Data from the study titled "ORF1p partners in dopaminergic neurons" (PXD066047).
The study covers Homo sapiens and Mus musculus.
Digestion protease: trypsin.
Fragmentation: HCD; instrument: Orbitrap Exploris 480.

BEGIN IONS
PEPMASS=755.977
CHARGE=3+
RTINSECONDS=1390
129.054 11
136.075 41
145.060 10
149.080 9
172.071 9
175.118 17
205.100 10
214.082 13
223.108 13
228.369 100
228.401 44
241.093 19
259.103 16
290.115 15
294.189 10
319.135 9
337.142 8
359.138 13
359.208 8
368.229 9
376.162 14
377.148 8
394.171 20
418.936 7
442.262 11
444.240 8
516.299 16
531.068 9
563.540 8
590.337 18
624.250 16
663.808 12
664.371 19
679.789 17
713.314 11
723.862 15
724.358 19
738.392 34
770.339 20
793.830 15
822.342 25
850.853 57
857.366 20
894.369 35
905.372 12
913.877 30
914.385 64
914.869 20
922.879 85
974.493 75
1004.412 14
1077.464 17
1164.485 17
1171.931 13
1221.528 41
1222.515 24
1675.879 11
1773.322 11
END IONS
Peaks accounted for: y1 at 175.12 | y7 at 713.31 | y8 at 770.34 | y9 at 857.37 | y10 at 914.39 | y11 at 1077.46 | y12 at 1164.49 | y14²⁺ at 679.79 | y18²⁺ at 793.83 | y19²⁺ at 822.34 | y20²⁺ at 850.85 | y21²⁺ at 894.37 | y22²⁺ at 922.88 | y23²⁺ at 1004.41 | b3 at 172.07 | b4 at 259.10 | y22-H2O²⁺ at 913.88 | b4-H2O at 241.09 | int. GS at 145.06 | immonium Y at 136.08
Best hit: GGGSYGSGGGGGGHGSYGSGSSSGGYR 99%
Modified residues: none
Calculated monoisotopic mass: 2264.9067 Da
Backbone bonds with an ion: 15 of 26
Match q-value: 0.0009
Protein: Keratin, type II cytoskeletal 1 (KRT1, P04264)
Location: 562-588
Species: Homo sapiens